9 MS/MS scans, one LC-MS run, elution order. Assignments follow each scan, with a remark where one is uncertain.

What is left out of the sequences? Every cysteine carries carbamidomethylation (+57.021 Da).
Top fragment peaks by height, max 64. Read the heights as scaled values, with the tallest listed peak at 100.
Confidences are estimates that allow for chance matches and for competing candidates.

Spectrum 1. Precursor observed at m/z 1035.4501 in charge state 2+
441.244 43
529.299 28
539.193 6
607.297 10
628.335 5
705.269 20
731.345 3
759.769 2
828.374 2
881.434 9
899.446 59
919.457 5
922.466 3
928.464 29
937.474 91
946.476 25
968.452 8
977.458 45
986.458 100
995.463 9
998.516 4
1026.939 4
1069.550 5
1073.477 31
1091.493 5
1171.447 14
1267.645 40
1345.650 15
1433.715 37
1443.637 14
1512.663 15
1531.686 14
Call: RS(ph)SQPS(ph)PTAVPASDSPPTK - more likely than not, 65% or RSS(ph)QPS(ph)PTAVPASDSPPTK - less likely, 25%
Taxon: Homo sapiens
Peak labels (first sequence): 529.299 y5 | 731.345 y7 +SD | 899.446 y9 +PA | 998.516 y10 +V | 1069.550 y11 +A | 1267.645 y13 +PT | 1531.686 y15 +PS(ph) | 539.193 b4 | 1171.447 b10 | 881.434 y9-H2O | 1433.715 y15-H3PO4 | 705.269 b6-H3PO4 | 1073.477 b10-H3PO4 | 1443.637 b14-H3PO4 | 986.458 precursor-H3PO4^2+ | 1026.939 precursor-NH3^2+

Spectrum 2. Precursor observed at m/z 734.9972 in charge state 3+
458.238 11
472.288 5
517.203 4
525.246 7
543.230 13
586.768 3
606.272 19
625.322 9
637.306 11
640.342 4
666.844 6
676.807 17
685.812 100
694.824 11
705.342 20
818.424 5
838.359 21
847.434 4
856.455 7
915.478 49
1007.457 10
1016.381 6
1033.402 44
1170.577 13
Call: TPESQPDTPPGT(ph)PLVSQDEK - less likely, 35% or TPESQPDT(ph)PPGTPLVSQDEK - less likely, 25% or T(ph)PESQPDTPPGTPLVSQDEK - less likely, 20% or TPES(ph)QPDTPPGTPLVSQDEK - less likely, 10%
Taxon: Homo sapiens
Peak labels (first sequence): 606.272 y5 | 705.342 y6 +V | 818.424 y7 +L | 915.478 y8 +P | 458.238 y8^2+ | 625.322 y12-H3PO4^2+ | 838.359 b8-H2O

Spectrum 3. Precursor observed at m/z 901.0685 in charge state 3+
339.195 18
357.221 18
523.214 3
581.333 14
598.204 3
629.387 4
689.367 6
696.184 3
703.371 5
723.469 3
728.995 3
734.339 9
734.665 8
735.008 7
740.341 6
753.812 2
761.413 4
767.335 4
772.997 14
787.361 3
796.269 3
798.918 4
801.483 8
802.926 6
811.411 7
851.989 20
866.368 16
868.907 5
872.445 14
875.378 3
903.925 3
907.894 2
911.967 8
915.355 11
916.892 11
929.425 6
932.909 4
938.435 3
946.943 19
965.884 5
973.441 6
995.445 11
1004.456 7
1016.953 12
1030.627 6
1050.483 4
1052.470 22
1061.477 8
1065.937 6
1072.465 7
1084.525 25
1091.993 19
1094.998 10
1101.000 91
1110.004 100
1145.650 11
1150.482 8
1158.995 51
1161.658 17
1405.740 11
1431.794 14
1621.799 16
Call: VDGIPNDS(ph)SDSEMEDKTTANLAALK - more likely than not, 70% or VDGIPNDSS(ph)DSEMEDKTTANLAALK - less likely, 30%
Taxon: Homo sapiens
Peak labels (first sequence): 629.387 y6 | 801.483 y8 +TA | 1030.627 y10 +KT | 1145.650 y11 +D | 1405.740 y13 +ME | 703.371 y13^2+ | 1621.799 y15 +SE | 811.411 y15^2+ | 868.907 y16^2+ +D | 1158.995 y21^2+ | 1150.482 b21^2+ | 903.925 y17-NH3^2+ | 946.943 y18-H3PO4^2+ | 1004.456 y19-H3PO4^2+ | 1061.477 y20-H3PO4^2+ | 1110.004 y21-H3PO4^2+ | 696.184 PNDS(ph)SD internal

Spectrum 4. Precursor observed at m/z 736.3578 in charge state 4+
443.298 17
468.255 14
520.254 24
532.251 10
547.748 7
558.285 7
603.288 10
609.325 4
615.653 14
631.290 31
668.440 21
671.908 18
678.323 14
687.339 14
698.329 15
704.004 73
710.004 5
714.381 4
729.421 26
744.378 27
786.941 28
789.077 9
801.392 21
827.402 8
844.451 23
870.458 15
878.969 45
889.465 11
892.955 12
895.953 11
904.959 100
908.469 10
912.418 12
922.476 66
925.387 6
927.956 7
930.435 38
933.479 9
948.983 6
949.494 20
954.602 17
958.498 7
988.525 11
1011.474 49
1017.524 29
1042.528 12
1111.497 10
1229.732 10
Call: SPMFPALGEASS(ph)DDDLFQSAKPKPAKK - more likely than not, 80% or SPMFPALGEAS(ph)SDDDLFQSAKPKPAKK - less likely, 20%
Peak labels (first sequence): 443.298 y4 | 668.440 y6 +PK | 954.602 y9 +SAK | 1229.732 y11 +FQ | 671.908 y12^2+ +L | 729.421 y13^2+ +D | 786.941 y14^2+ +D | 844.451 y15^2+ +D | 927.956 y16^2+ +S(ph) | 827.402 y23^3+ | 631.290 b6 | 744.378 b7 +L | 801.392 b8 +G | 930.435 b9 +E | 878.969 y16-H3PO4^2+ | 922.476 y17-H3PO4^2+ | 912.418 b9-H2O

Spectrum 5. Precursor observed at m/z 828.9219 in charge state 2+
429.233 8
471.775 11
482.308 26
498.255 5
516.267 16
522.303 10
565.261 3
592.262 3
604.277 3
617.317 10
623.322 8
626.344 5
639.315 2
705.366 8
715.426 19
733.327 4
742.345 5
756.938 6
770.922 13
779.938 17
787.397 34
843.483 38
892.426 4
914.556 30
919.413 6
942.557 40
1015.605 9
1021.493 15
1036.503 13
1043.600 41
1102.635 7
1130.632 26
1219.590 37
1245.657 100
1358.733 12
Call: RPPGPPLQVTSDLS(ph)L - almost certain, 99%
Molecular formula: C70H118N19O25P
Theoretical neutral mass: 1655.8284 Da
Share of listed intensity explained: 66%
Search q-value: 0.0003
Taxon: Homo sapiens
Peak labels: 715.426 b7 | 843.483 b8 +Q | 942.557 b9 +V | 471.775 b9^2+ | 1043.600 b10 +T | 522.303 b10^2+ | 1130.632 b11 +S | 1245.657 b12 +D | 1358.733 b13 +L | 429.233 y4-H3PO4 | 516.267 y5-H3PO4 | 617.317 y6-H3PO4 | 914.556 a9 | 1015.605 a10 | 1102.635 a11 | 779.938 precursor-H3PO4^2+

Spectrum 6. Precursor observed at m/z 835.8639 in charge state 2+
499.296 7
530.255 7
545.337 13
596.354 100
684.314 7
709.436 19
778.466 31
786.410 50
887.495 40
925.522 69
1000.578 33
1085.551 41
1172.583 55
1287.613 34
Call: GDLDSCFS(ph)LPNIPR - almost certain, 99%
Molecular formula: C68H108N19O26PS
Theoretical neutral mass: 1669.7171 Da
Share of listed intensity explained: 70%
Taxon: Homo sapiens
Peak labels: 499.296 y4 | 596.354 y5 +P | 709.436 y6 +L | 778.466 y7-H3PO4 | 925.522 y8-H3PO4 | 1085.551 y9-H3PO4 | 1172.583 y10-H3PO4 | 1287.613 y11-H3PO4

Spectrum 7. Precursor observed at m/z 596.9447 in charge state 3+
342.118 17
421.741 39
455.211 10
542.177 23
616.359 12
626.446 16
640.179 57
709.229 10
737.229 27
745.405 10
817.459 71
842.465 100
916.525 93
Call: T(ph)PS(ph)PPPPIPEDIALGK - highly likely, 90%
Molecular formula: C75H123N17O29P2
Theoretical neutral mass: 1787.8148 Da
Share of listed intensity explained: 52%
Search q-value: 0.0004
Taxon: Homo sapiens
Peak labels: 616.359 y6 | 745.405 y7 +E | 842.465 y8 +P | 421.741 y8^2+ | 640.179 b5 | 737.229 b6 +P | 455.211 IPED internal

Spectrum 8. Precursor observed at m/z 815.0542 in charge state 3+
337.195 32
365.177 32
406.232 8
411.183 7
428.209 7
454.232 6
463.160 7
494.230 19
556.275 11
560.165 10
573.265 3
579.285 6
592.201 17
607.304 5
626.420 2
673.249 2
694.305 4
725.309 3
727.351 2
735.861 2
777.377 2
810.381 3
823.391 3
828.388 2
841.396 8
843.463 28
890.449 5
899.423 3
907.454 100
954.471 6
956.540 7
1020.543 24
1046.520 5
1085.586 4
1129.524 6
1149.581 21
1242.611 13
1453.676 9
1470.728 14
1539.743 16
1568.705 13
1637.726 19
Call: LNEAQPSTIATSMRDS(ph)LIDSLT - less likely, 20% or LNEAQPSTIATSMRDSLIDS(ph)LT - less likely, 15% or LNEAQPSTIATS(ph)MRDSLIDSLT - less likely, 10% or LNEAQPSTIAT(ph)SMRDSLIDSLT - less likely, 5%
Peak labels (first sequence): 828.388 y7 | 428.209 b4 | 556.275 b5 +Q | 841.396 b8 +PST | 954.471 b9 +I | 810.381 y7-H2O | 411.183 b4-NH3 | 823.391 b8-H2O | 899.423 b17-H3PO4^2+

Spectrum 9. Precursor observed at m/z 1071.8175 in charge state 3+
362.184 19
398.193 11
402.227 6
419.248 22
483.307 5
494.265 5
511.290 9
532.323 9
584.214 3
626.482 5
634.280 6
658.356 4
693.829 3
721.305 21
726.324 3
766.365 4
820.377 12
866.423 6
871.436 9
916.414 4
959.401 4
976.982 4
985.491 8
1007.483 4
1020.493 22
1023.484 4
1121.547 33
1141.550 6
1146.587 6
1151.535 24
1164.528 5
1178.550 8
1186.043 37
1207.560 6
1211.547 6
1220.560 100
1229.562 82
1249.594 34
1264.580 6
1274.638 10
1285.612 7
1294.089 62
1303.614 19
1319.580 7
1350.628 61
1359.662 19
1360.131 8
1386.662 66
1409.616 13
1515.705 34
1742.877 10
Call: NPSVIFSS(ph)CGDLDLLEHQTSLVSSEDGAR - highly likely, 95% or NPSVIFS(ph)SCGDLDLLEHQTSLVSSEDGAR - less likely, 5%
Molecular formula: C131H210N37O53PS
Theoretical neutral mass: 3212.4333 Da
Share of listed intensity explained: 49%
Taxon: Homo sapiens
Peak labels (first sequence): 634.280 y6 | 721.305 y7 +S | 820.377 y8 +V | 1020.493 y10 +SL | 1121.547 y11 +T | 1249.594 y12 +Q | 1386.662 y13 +H | 693.829 y13^2+ | 1515.705 y14 +E | 871.436 y16^2+ +LL | 985.491 y18^2+ +LD | 1151.535 y21^2+ +CGD | 511.290 b5 | 658.356 b6 +F | 976.982 y18-NH3^2+ | 1186.043 y22-H3PO4^2+ | 1229.562 y23-H3PO4^2+ | 1359.662 y25-H3PO4^2+ | 494.265 b5-NH3

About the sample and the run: Sample species: Homo sapiens. This study builds and validates an enrichment method, Response Marker Enrichment Analysis, for inferring the effects of drugs on cancer cells from proteomics data. In this phosphoproteomics set, three acute myeloid leukaemia cell lines (P31/FUJ, MV4-11, HL-60) were treated with cytarabine for 2, 6 or 24 hours or left as controls, in triplicate, to build compound activity marker signatures. Sample details: strain: P31/FUJ; material: acute myeloid leukaemia cell line cells; health: acute myeloid leukaemia; treatment: cytarabine; dose: 2 µM; time: 24 h; extract: phosphopeptide enrichment (TiO2). Enzyme used for proteolysis: trypsin. Acquisition was done on Q Exactive.